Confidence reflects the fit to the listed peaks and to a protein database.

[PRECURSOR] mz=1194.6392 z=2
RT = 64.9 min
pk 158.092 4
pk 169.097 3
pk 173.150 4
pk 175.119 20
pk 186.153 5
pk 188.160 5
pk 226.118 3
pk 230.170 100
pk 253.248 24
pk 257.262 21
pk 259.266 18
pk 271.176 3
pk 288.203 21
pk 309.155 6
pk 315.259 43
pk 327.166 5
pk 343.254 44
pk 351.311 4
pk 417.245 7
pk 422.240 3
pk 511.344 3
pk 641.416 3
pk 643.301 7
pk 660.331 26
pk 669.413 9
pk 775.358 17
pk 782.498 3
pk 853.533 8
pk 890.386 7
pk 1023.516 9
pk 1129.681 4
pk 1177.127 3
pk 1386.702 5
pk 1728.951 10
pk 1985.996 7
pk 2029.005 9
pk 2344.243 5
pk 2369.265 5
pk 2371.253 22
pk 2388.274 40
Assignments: 175.12 y1 +R, 288.20 y2 +L, 417.25 y3 +E, 660.33 y5 +NE, 775.36 y6 +D, 890.39 y7 +D, 1023.52 y18²⁺, 343.25 b1 +[TMT6plex]-L, 511.34 b3 +PA, 669.41 b5 +GT, 782.50 b6 +I, 853.53 b7 +A, 1129.68 b9 +YL, 1728.95 b14, 158.09 y1-NH3, 271.18 y2-NH3, 643.30 y5-NH3, 2029.01 y18-NH3, 315.26 a1, 641.42 a5, 2388.27 precursor, 169.10 int PA, 226.12 int PAG, 327.17 int PAGT, 230.17 cleaved tag
What it could be:
1. [TMT6plex]-LPAGTIAYLVNRDDNEELR (confident)
PTMs: a TMT 6/10/11-plex tag on the N-terminus
Elemental formula: C101[13C]4H171N28[15N]O34
Precursor error: -0.4 ppm
Bonds covered: 12 of 18

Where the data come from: The origin of the sample is Lathyrus oleraceus subsp. oleraceus. Experimental condition: material: seed protein isolate. The proteins had been digested by trypsin. Spectrometer: Q Exactive.